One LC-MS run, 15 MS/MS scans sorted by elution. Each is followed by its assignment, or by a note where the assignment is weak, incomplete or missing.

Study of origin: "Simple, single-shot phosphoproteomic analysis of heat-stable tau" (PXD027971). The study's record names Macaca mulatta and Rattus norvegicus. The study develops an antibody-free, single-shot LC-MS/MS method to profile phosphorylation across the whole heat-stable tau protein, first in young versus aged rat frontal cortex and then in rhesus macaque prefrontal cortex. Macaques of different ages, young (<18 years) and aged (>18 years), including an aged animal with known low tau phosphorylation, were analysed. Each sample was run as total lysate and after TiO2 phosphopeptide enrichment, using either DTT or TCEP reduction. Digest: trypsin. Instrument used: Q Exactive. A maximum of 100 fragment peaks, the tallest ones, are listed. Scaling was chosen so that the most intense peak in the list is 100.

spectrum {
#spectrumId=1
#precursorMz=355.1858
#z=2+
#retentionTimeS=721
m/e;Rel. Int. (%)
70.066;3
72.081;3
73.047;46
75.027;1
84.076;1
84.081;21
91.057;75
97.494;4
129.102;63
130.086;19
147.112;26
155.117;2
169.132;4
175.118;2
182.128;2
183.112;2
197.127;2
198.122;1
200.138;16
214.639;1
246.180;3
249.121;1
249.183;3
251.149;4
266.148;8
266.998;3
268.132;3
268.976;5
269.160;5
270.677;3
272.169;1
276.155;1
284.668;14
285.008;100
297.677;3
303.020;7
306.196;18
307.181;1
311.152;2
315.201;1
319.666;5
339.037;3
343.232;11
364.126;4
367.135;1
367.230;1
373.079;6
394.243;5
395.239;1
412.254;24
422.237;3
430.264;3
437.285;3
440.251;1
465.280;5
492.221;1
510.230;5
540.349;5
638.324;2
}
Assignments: 70.066 is imm(P); 175.118 is y1; 266.148 is b3; 272.169 is y2; 311.152 is y6-NH3^2; 319.666 is y6^2; 638.324 is y6
Candidate peptides: {"APPGDPR": "40%", "other": "60%"}
Observed mass: 708.357 Da

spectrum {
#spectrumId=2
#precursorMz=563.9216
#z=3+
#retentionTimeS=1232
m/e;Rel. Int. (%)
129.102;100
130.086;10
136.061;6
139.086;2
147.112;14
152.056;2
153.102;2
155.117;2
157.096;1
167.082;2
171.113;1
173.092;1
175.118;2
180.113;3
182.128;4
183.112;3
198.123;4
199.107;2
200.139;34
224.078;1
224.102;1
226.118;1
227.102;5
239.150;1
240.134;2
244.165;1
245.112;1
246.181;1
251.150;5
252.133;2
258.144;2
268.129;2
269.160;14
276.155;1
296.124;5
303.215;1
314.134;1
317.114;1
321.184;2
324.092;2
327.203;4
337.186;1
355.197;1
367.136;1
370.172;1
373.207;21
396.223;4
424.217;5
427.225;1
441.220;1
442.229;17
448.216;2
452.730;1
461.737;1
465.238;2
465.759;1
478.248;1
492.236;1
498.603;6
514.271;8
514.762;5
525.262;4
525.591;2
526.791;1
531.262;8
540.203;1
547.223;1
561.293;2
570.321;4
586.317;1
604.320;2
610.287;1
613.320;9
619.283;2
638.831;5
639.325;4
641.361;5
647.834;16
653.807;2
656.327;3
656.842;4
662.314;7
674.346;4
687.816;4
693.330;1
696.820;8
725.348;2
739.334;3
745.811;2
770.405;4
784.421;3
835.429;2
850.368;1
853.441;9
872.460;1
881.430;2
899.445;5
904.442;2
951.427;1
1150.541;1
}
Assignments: 175.118 is y1; 182.128 is b2-H2O; 183.112 is b2-NH3; 200.139 is b2; 269.160 is b3-H3PO4; 367.136 is b3; 370.172 is y7^2; 427.225 is b8-H3PO4^2; 441.220 is y3; 531.262 is prec-H3PO4^3; 653.807 is y12-NH3^2; 662.314 is y12^2; 696.820 is y13-H3PO4^2; 739.334 is y7; 745.811 is y13^2; 853.441 is b8-H3PO4
Candidate peptides: {"KAS(ph)GQQDRPSGGEHR": "45%", "other": "55%"}
Observed mass: 1688.743 Da

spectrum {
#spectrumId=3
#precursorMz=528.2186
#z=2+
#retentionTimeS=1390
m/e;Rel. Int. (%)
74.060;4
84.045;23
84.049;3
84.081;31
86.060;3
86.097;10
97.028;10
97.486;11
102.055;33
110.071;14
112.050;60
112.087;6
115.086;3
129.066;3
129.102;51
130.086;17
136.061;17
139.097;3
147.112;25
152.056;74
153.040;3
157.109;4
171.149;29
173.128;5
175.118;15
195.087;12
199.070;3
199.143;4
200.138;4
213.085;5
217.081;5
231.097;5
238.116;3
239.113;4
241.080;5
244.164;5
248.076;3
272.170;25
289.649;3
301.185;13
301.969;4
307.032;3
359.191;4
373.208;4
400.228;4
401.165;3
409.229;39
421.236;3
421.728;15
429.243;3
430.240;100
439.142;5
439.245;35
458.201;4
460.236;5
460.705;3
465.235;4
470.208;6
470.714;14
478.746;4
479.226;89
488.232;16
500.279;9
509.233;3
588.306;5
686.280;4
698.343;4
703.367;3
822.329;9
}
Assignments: no ion series assigned
Candidate peptides: unassigned
Observed mass: 1054.423 Da

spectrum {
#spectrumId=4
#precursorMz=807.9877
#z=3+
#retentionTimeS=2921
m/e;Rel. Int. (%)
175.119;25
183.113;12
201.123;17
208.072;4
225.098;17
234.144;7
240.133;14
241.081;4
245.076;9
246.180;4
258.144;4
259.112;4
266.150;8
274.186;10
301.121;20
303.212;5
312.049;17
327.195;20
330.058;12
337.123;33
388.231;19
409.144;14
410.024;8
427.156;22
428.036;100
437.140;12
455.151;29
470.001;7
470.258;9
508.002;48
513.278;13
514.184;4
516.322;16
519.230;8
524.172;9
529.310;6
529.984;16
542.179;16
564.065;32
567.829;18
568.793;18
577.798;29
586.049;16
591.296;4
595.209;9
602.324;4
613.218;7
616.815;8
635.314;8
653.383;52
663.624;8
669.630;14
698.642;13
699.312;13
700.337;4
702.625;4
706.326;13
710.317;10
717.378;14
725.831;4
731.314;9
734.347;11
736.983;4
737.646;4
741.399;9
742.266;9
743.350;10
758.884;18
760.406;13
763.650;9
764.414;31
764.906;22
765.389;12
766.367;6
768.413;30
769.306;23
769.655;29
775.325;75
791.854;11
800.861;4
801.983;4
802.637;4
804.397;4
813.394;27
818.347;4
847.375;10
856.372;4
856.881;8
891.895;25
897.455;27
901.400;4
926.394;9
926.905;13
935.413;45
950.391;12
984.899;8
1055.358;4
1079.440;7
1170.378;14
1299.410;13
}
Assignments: 175.119 is y1; 274.186 is y2; 327.195 is y5^2; 388.231 is y3; 427.156 is a4; 437.140 is b4-H2O; 455.151 is b4; 513.278 is y8^2; 516.322 is y4; 524.172 is b5-H2O; 542.179 is b5; 568.793 is y9-H2O^2; 577.798 is y9^2; 595.209 is b6-H2O; 613.218 is b6; 635.314 is y10^2; 653.383 is y5; 734.347 is y12-H3PO4^2; 742.266 is b7; 768.413 is y6; 775.325 is prec-H3PO4^3; 791.854 is y13-H3PO4^2; 801.983 is prec-H2O^3; 856.372 is y14-H3PO4^2; 891.895 is y15-H3PO4^2; 897.455 is y7; 935.413 is y16-H3PO4^2; 1055.358 is b10-H3PO4; 1170.378 is b11-H3PO4; 1299.410 is b12-H3PO4
Candidate peptides: {"DDSHSAEDS(ph)EDEKEDHKNVR": "99%"}
Bonds covered: 14 of 19
Observed mass: 2420.941 Da

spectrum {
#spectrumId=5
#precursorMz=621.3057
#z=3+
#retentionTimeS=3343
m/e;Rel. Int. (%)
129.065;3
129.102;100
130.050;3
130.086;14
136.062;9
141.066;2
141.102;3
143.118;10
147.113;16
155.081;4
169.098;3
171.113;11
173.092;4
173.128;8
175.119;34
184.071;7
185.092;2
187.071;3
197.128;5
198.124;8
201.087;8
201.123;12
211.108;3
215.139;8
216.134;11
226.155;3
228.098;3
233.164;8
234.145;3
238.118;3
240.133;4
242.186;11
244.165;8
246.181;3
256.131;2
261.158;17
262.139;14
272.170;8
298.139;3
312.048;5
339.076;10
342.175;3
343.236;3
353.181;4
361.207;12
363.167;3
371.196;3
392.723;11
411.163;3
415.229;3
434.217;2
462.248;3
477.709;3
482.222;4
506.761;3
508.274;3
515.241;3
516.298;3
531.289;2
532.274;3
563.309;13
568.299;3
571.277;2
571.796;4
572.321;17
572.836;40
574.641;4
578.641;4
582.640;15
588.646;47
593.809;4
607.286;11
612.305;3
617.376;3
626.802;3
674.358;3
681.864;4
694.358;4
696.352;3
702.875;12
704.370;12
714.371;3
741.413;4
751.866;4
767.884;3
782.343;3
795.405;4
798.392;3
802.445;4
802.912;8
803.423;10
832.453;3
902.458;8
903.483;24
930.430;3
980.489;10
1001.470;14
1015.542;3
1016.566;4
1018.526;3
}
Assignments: no ion series assigned
Candidate peptides: no reliable match
Observed mass: 1860.895 Da

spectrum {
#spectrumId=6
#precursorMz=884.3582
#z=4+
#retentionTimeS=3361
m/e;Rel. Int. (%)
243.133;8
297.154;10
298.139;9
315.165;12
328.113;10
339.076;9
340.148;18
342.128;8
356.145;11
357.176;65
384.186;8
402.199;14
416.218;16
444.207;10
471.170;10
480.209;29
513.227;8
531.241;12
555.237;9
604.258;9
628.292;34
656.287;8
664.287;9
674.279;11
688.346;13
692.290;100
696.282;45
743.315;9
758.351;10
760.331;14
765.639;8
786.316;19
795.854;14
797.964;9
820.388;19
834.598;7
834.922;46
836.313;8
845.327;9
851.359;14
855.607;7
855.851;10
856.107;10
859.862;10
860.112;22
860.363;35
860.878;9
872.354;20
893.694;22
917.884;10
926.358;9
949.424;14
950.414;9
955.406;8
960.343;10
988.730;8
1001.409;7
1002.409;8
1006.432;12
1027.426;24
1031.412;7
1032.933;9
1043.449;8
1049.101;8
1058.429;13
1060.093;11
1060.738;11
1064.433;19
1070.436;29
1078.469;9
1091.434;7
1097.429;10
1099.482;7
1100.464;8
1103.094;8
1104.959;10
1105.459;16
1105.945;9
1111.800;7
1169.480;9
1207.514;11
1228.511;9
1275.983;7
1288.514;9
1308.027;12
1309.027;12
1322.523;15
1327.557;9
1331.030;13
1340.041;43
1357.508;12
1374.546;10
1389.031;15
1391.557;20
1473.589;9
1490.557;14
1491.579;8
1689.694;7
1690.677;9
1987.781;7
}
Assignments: 243.133 is internal LE; 315.165 is y3-H2O; 340.148 is b3-NH3; 342.128 is internal PED; 357.176 is b3; 402.199 is internal SEGK; 444.207 is b4; 471.170 is internal PEDE; 480.209 is y4; 531.241 is y5-CH4SO; 555.237 is b5-H2O; 604.258 is y10^2; 628.292 is y6-CH4SO; 674.279 is y6-H2O; 692.290 is y6; 696.282 is y12-H3PO4^2; 760.331 is y13-H3PO4^2; 795.854 is y14-H3PO4^2; 820.388 is y7; 836.313 is y14-NH3^2; 855.851 is y30^4; 856.107 is y30^4 M+1; 859.862 is prec-H3PO4^4; 860.112 is prec-H3PO4^4 M+1; 860.363 is y15-H3PO4^2; 917.884 is y16-H3PO4^2; 926.358 is y24^3; 949.424 is y8; 1031.412 is y17^2; 1032.933 is y18-H3PO4^2; 1060.093 is y28^3; 1078.469 is y9; 1099.482 is b10; 1103.094 is y29^3; 1104.959 is y20-H3PO4^2; 1105.459 is y20-H3PO4^2 M+1; 1169.480 is y21-H3PO4^2; 1207.514 is y10; 1228.511 is b11; 1275.983 is y22^2; 1309.027 is b24-H3PO4^2; 1322.523 is y11; 1340.041 is y24-H3PO4^2; 1389.031 is y24^2; 1391.557 is y12-H3PO4
Candidate peptides: {"NLESEGKPEDEGSTEDEAKS(ph)DEEEKPDM(ox)EGK": "99%"}
Bonds covered: 16 of 30
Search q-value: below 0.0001
Source protein: Transcription elongation factor A like 5 (TCEAL5, F6XD25)
Taxon: Macaca mulatta
Observed mass: 3533.404 Da

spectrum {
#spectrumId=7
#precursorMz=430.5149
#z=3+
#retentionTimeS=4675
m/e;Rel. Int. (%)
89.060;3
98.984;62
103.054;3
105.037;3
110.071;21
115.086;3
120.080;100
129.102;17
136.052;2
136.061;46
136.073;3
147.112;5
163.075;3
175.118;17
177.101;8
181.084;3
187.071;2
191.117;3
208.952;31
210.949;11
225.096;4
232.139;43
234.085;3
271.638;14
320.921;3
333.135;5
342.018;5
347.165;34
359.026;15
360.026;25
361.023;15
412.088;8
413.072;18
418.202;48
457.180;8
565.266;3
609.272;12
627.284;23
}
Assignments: 110.071 is imm(H); 120.080 is imm(F); 136.073 is imm(Y); 175.118 is y1; 187.071 is internal AD; 225.096 is b2; 232.139 is y2; 347.165 is y3; 418.202 is y4; 457.180 is b4-H3PO4; 565.266 is y5; 627.284 is b6-H3PO4
Candidate peptides: {"HSYS(ph)LGFADGR": "95%"}
Bonds covered: 6 of 10
Observed mass: 1288.523 Da

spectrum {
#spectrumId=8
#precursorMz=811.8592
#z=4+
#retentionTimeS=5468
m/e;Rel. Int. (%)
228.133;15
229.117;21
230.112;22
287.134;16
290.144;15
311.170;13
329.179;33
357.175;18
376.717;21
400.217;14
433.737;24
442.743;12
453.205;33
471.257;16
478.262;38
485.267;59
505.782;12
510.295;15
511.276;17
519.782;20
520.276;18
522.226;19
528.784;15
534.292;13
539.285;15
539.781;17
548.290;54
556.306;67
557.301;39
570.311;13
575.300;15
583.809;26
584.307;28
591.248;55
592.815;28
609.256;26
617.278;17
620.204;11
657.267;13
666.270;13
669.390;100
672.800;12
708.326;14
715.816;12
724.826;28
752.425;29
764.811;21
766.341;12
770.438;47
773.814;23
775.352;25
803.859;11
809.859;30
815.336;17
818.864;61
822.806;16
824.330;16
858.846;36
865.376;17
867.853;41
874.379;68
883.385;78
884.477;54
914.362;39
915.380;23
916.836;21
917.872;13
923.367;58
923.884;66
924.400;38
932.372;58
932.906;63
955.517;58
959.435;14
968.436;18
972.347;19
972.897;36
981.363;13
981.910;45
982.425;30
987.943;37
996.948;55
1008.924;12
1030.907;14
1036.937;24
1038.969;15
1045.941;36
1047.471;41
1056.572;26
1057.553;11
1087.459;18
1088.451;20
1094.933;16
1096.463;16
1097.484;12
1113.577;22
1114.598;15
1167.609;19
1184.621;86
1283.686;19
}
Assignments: 228.133 is internal GVA; 229.117 is internal VE; 230.112 is internal ATG; 287.134 is internal TNA; 290.144 is y2; 311.170 is b3-H2O; 329.179 is b3; 357.175 is internal AEGV; 376.717 is b8-H2O^2; 400.217 is internal ALTN; 433.737 is b9-H2O^2; 442.743 is b9^2; 453.205 is y3; 478.262 is b10^2; 485.267 is b5; 519.782 is b11-H2O^2; 520.276 is b11-NH3^2; 522.226 is y4-H3PO4; 528.784 is b11^2; 539.285 is b6-NH3; 548.290 is b12-H2O^2; 556.306 is b6; 557.301 is b12^2; 583.809 is b13-H2O^2; 584.307 is b13-NH3^2; 592.815 is b13^2; 609.256 is y5-H3PO4; 620.204 is y4; 666.270 is y12-H3PO4^2; 669.390 is b7; 708.326 is y6-H3PO4; 752.425 is b8-H2O; 770.438 is b8; 773.814 is y14-H3PO4^2; 822.806 is y14^2; 824.330 is y15-H3PO4^2; 867.853 is y16-H3PO4^2; 884.477 is b9; 916.836 is y16^2; 932.372 is y17-H3PO4^2; 955.517 is b10; 972.347 is y17-H2O^2; 981.363 is y17^2; 981.910 is y18-H3PO4^2; 1030.907 is y18^2; 1045.941 is y20-H3PO4^2; 1056.572 is b11; 1088.451 is y9-H3PO4; 1094.933 is y20^2; 1096.463 is y21-H3PO4^2; 1113.577 is b12; 1167.609 is b13-NH3; 1184.621 is b13; 1283.686 is b14
Candidate peptides: {"KAEGVALTNATGAVESTSQAGDRGS(ph)VSS(ph)YDR": "90%"}
Bonds covered: 16 of 30
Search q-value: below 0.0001
Source protein: Protein kinase C and casein kinase substrate in neurons protein 1 (PACSIN1, G7MRS0)
Taxon: Macaca mulatta
Observed mass: 3243.408 Da

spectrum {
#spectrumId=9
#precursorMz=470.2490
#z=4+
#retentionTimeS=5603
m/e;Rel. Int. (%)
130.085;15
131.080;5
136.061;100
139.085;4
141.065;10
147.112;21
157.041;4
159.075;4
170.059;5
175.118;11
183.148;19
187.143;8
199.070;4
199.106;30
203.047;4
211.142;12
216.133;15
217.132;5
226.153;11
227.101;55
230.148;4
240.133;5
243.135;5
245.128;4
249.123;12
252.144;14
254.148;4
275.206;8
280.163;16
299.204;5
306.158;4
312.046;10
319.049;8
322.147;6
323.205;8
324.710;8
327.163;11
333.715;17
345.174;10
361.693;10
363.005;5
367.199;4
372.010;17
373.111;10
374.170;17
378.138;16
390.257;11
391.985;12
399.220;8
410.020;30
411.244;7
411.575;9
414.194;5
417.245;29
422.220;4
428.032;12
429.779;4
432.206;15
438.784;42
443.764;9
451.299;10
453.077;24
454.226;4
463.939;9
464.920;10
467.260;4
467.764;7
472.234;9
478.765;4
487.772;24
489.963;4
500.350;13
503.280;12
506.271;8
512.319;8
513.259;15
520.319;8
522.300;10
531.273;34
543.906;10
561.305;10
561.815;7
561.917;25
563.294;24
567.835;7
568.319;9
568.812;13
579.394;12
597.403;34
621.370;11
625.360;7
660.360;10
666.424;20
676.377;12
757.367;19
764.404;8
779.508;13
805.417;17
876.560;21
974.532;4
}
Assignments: no ion series assigned
Candidate peptides: no peptide assigned
Observed mass: 1876.967 Da

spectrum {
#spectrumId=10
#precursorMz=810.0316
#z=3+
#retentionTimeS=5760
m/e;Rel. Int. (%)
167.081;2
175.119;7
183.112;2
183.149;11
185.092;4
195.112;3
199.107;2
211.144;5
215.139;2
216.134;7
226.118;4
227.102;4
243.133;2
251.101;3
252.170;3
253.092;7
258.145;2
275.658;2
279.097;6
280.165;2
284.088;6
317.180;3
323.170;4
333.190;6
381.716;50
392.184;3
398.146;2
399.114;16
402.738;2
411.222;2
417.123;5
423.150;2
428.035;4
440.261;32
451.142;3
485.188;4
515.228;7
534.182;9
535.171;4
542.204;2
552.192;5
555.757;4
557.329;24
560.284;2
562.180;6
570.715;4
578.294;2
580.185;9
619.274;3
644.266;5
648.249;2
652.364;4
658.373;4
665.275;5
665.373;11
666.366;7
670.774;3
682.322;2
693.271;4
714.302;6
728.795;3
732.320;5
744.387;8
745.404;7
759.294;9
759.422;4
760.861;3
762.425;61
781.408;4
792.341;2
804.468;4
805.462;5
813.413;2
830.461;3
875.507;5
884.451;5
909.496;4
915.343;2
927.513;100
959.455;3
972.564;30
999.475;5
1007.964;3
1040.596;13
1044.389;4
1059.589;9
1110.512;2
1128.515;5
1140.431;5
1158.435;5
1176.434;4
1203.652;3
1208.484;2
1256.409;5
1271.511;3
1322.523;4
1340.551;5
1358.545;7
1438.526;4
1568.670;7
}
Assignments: 175.119 is y1; 253.092 is b2; 258.145 is internal GLS; 323.170 is internal PPQ; 333.190 is y6^2; 381.716 is y7^2; 392.184 is internal YVE; 398.146 is b3-H2O; 440.261 is y4; 515.228 is b4; 644.266 is b5; 665.373 is y6; 745.404 is y7-NH3; 759.294 is b6; 762.425 is y7; 875.507 is y8; 915.343 is b8-H3PO4; 972.564 is y9; 1044.389 is b9-H3PO4; 1059.589 is y10; 1158.435 is b11-H3PO4; 1256.409 is b11; 1271.511 is b12-H3PO4; 1358.545 is b13-H3PO4; 1438.526 is b13-H2O
Candidate peptides: {"HDYVEDSS(ph)EGGLSPLPPQPPAR": "50%", "HDYVEDS(ph)SEGGLSPLPPQPPAR": "45%"}
These differ only in where the modification sits.
Observed mass: 2427.073 Da

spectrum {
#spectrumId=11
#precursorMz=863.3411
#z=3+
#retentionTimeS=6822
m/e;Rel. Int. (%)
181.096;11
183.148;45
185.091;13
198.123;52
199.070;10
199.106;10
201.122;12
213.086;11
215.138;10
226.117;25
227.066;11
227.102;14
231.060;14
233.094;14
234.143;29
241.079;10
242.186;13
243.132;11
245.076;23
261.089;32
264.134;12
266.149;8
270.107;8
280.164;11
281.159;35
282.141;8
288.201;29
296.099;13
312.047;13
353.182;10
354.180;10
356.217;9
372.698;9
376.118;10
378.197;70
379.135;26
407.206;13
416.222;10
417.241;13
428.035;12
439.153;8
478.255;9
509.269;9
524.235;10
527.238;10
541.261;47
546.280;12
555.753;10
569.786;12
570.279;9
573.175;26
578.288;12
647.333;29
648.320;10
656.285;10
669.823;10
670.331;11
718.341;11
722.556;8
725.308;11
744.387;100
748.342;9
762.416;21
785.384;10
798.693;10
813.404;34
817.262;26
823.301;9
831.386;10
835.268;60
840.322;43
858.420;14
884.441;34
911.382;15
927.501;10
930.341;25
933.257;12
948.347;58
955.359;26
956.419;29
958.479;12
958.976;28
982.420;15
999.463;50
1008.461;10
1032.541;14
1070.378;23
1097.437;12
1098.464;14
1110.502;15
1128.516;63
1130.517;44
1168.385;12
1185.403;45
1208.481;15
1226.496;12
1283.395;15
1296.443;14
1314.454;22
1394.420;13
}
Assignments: no ion series assigned
Candidate peptides: no peptide assigned
Observed mass: 2587.001 Da

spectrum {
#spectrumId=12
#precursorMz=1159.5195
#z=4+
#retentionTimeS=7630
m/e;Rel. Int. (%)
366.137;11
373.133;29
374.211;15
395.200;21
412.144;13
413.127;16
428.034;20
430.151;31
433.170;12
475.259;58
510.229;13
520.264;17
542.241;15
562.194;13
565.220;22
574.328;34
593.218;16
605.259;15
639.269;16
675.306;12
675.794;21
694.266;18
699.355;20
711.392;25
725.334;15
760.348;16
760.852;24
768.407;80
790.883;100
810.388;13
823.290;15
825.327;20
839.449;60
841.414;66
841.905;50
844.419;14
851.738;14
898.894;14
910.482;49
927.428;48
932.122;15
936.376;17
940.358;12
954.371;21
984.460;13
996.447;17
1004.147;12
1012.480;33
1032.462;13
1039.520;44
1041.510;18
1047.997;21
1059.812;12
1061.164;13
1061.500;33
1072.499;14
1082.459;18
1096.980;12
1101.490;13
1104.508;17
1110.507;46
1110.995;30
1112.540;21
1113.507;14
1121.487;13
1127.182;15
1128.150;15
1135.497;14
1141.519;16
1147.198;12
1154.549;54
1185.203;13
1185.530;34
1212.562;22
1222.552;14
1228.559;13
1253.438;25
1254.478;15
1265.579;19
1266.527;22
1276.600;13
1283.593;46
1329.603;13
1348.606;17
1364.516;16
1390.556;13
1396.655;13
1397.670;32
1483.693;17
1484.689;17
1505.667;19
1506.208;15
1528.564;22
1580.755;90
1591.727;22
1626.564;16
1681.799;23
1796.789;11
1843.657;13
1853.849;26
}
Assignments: no ion series assigned
Candidate peptides: no reliable match
Observed mass: 4634.049 Da

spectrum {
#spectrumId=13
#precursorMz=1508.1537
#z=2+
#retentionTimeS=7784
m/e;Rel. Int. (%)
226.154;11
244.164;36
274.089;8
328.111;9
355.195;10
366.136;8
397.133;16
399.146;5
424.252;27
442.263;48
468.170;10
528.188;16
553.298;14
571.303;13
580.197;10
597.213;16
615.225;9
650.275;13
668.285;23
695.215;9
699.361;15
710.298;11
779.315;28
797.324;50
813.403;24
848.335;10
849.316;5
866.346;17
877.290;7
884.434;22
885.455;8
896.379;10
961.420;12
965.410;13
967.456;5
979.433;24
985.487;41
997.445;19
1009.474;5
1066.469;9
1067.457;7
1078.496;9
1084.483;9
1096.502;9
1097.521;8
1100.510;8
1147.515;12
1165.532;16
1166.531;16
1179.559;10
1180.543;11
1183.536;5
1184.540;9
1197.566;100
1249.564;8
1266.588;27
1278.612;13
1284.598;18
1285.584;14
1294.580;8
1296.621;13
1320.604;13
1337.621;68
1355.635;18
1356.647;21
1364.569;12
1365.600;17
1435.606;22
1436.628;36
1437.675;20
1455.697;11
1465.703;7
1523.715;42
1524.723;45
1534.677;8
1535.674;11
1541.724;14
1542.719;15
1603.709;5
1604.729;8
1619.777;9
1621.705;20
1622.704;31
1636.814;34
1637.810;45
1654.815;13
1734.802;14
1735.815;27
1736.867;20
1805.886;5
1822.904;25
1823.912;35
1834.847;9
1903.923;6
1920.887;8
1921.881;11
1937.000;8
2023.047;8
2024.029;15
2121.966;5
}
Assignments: 226.154 is y2-H2O; 244.164 is y2; 328.111 is internal PDD; 399.146 is internal PDDA; 424.252 is y4-H2O; 442.263 is y4; 528.188 is internal PDDAE; 553.298 is y5-H2O; 571.303 is y5; 580.197 is b5; 615.225 is internal PDDAES; 668.285 is b7-H3PO4; 695.215 is b6; 699.361 is y6; 797.324 is b8-H3PO4; 813.403 is y7; 877.290 is b8-H2O; 884.434 is y8; 985.487 is y9; 997.445 is b10-H3PO4; 1084.483 is b11-H3PO4; 1100.510 is y10; 1179.559 is y11-H2O; 1180.543 is y11-NH3; 1183.536 is b12-H3PO4; 1197.566 is y11; 1266.588 is y12-H3PO4; 1296.621 is b13-H3PO4; 1337.621 is y13-H3PO4; 1364.569 is y12; 1435.606 is y13; 1523.715 is y15-H3PO4; 1524.723 is y15-H3PO4 M+1; 1534.677 is y14; 1535.674 is y14 M+1; 1603.709 is y15-H2O; 1621.705 is y15; 1622.704 is y15 M+1; 1636.814 is y16-H3PO4; 1637.810 is y16-H3PO4 M+1; 1734.802 is y16; 1735.815 is y16 M+1; 1822.904 is y18-H3PO4; 1823.912 is y18-H3PO4 M+1; 1920.887 is y18; 1921.881 is y18 M+1; 2023.047 is y20-H3PO4
Candidate peptides: {"SLS(ph)PDDAESLSVLSVAS(ph)PDTANQEPTPK": "75%", "S(ph)LSPDDAESLSVLSVAS(ph)PDTANQEPTPK": "20%"}
These differ only in where the modification sits.
Observed mass: 3014.293 Da

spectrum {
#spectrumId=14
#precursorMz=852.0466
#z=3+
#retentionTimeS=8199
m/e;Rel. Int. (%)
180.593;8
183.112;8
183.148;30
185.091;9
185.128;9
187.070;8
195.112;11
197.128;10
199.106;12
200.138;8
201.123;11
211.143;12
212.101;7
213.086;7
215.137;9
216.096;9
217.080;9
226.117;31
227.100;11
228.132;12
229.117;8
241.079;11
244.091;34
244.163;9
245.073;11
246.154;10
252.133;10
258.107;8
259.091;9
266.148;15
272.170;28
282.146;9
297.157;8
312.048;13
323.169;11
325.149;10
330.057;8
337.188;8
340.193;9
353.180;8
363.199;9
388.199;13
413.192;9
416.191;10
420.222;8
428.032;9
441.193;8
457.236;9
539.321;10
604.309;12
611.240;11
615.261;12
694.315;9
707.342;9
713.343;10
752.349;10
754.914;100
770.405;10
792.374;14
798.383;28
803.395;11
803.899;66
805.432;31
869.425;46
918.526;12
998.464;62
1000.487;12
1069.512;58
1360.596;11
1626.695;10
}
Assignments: 200.138 is a3; 228.132 is b3; 258.107 is internal EAG; 388.199 is a5; 413.192 is internal AGHF; 416.191 is b5; 457.236 is y3; 604.309 is y4; 694.315 is b14-H3PO4^2; 798.383 is y6; 869.425 is y7; 998.464 is y8; 1069.512 is y9
Candidate peptides: {"GIGGMKPS(ph)M(ox)SDTNLAEAGHFFYK": "40%", "GIGGMKPSM(ox)S(ph)DTNLAEAGHFFYK": "25%", "GIGGMKPSM(ox)SDT(ph)NLAEAGHFFYK": "20%", "other": "15%"}
These differ only in where the modification sits.
Observed mass: 2553.118 Da

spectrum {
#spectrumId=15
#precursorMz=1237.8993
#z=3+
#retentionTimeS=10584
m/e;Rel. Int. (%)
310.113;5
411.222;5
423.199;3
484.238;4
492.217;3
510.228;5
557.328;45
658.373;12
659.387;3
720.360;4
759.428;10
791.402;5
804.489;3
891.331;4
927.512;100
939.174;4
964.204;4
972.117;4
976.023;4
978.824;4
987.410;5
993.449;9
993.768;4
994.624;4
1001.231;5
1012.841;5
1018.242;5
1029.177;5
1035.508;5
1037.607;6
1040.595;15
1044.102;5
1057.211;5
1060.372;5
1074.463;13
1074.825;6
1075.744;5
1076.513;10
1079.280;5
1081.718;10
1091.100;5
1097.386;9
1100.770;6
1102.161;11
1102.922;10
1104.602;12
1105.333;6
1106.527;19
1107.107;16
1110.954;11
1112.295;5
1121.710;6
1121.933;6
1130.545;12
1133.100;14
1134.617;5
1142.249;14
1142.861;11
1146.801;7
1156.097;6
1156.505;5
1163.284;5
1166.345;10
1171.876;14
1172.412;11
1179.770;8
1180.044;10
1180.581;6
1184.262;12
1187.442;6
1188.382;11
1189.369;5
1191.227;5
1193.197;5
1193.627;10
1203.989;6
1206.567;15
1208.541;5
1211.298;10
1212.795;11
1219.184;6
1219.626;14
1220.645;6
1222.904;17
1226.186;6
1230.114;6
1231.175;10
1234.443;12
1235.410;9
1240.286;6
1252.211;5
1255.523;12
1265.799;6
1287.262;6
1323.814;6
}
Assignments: 310.113 is b3; 411.222 is internal PALE; 423.199 is b4; 484.238 is internal PLASD; 492.217 is b5-H2O; 510.228 is b5; 557.328 is y5; 658.373 is y6; 720.360 is b7; 759.428 is y7; 791.402 is b8; 927.512 is y9; 993.449 is b10; 1040.595 is y10; 1219.626 is b12
Candidate peptides: {"GHDLSPLASDILTNTSGSMDEGDDY(ph)LPATTPALEK": "30%", "GHDLSPLASDILTNTS(ph)GSMDEGDDYLPATTPALEK": "20%", "GHDLSPLASDILTNTSGS(ph)MDEGDDYLPATTPALEK": "20%", "GHDLSPLASDILTNT(ph)SGSMDEGDDYLPATTPALEK": "10%", "other": "20%"}
These differ only in where the modification sits.
Observed mass: 3710.676 Da